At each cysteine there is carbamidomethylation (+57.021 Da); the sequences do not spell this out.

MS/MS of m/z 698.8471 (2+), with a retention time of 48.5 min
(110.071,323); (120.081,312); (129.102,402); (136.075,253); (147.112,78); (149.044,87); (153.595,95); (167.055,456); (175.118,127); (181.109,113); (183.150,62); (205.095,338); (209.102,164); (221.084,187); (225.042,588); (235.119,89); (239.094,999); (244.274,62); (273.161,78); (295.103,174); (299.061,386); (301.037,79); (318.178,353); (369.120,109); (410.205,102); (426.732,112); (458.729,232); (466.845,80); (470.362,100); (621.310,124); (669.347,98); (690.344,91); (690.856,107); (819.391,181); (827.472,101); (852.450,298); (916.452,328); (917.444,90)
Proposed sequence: FGLYPPGATM[Oxidation]AQK
Confidence: fairly high
Mods: oxidation on M10 | Calculated mass: 1395.6857 Da | Bonds covered: 5 of 12 | Residues whose order the peaks leave open: F1-G2, P6-Q12
Labelled peaks: 129.102 -> y(1)-H2O, 318.178 -> b(3), 205.095 -> b(2), 916.452 -> y(9), 120.081 -> imm F, 852.450 -> y(9)-CH4SO, 136.075 -> imm Y, 458.729 -> y(9)++, 819.391 -> y(8), 426.732 -> y(9)-CH4SO++, 410.205 -> y(8)++, 690.344 -> p-NH3++, 147.112 -> y(1)

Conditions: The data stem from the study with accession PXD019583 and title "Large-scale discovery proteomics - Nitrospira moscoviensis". The sample under study is from Nitrospira moscoviensis. Experimental condition: run type: fraction series; strain: M-1; genome: NZ_CP011801.1; material: cells; medium: NOB mineral salts medium with nitrite; setting: membrane bioreactor, steady state; extract: soluble protein fraction, high pH reversed-phase fractionated; fraction: high pH fraction 6. Cleaved with trypsin. Data acquired on Q Exactive.